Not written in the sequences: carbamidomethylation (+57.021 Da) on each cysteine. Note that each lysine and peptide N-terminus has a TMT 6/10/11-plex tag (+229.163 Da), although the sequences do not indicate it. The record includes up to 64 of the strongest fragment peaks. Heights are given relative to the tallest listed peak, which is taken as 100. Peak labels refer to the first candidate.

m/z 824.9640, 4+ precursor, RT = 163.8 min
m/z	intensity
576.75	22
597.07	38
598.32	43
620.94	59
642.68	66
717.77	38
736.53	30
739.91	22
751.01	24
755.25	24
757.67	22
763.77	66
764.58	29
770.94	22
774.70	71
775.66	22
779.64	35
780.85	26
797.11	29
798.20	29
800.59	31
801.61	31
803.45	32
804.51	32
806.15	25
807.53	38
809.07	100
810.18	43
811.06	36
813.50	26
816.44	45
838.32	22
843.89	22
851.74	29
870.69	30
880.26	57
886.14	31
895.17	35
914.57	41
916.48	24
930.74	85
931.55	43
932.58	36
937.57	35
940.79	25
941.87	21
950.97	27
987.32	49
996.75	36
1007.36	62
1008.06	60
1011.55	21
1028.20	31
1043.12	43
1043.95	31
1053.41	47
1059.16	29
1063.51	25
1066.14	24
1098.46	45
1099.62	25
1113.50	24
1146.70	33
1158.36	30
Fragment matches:
| m/z | ion |
|---|---|
| 597.07 | b8(2+) |
| 755.25 | y13(2+) |
| 895.17 | b13(2+) |
| 930.74 | b14(2+) |
| 987.32 | b15(2+) |
| 996.75 | y17(2+) |
| 1011.55 | y8 |
| 1053.41 | y18(2+) |
| 1098.46 | y9 |
| 1099.62 | y9 iso1 |
ID: IPQVTTHWLEILQALLLSSNQELQHR (99%)
Elemental formula: C146[13C]4H243N40[15N]O42
Calculated mass: 3295.8244 Da
Bond coverage: 7 of 25
Protein match: Protein unc-45 homolog A (UNC45A, Q9H3U1)
Taxon: Homo sapiens
Observed mass: 3295.827 Da
Order taken from the database: I1-W8, E10-Q13, S19-R26

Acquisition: Organism(s): Homo sapiens. Protease: trypsin. Fragment spectra were generated by CID and measured on Orbitrap Fusion Lumos. MS2 resolution: low (0.5 m/z tolerance).